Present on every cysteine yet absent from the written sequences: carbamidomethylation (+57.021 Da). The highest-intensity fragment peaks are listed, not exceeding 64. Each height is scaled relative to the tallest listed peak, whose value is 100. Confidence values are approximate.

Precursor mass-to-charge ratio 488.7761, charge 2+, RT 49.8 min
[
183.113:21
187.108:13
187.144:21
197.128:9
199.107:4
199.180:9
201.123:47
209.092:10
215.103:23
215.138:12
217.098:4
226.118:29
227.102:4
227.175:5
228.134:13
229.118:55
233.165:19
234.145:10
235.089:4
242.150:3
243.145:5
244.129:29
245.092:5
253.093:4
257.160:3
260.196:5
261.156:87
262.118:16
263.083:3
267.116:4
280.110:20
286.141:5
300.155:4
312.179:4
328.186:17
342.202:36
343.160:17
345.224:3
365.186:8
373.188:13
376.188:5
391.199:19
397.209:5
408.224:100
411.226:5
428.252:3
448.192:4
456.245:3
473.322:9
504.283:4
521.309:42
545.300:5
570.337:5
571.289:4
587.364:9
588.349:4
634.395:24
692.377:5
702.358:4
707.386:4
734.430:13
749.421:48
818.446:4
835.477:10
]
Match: GAVDIIFNK
Estimated confidence: 0.99
Chemical formula: C45H73N11O13
Mass error: -1.3 ppm
Explained intensity: 66%
Bonds covered: 5 of 8
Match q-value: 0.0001
Protein's organism: Leishmania mexicana
Neutral mass: 975.538 Da
Residues the ladder does not order: G1-V3, N8-K9
Assigned peaks: {"187.108": "int. VD-CO", "199.180": "int. II-CO", "201.123": "int. DI-CO", "215.103": "int. VD", "227.175": "int. II", "228.134": "b3", "229.118": "int. DI", "243.145": "y2-H2O", "244.129": "y2-NH3", "261.156": "y2", "262.118": "int. FN", "286.141": "int. AVD", "328.186": "int. VDI", "342.202": "int. DII", "343.160": "b4", "391.199": "y3-NH3", "408.224": "y3", "428.252": "a5", "456.245": "b5", "504.283": "y4-NH3", "521.309": "y4", "634.395": "y5", "749.421": "y6"}

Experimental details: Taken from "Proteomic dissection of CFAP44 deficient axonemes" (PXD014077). Source organism: Leishmania mexicana MHOM/GT/2001/U1103. Experimental condition: strain: MHOM/GT/2001/U1103 Cas9 T7; material: flagellar skeletons (axonemes) of promastigotes; genotype: parental (Cas9 T7); extract: detergent- and salt-insoluble flagellar skeleton fraction. Digest: trypsin. The mass spectrometer used was Q Exactive, with HCD as the fragmentation method.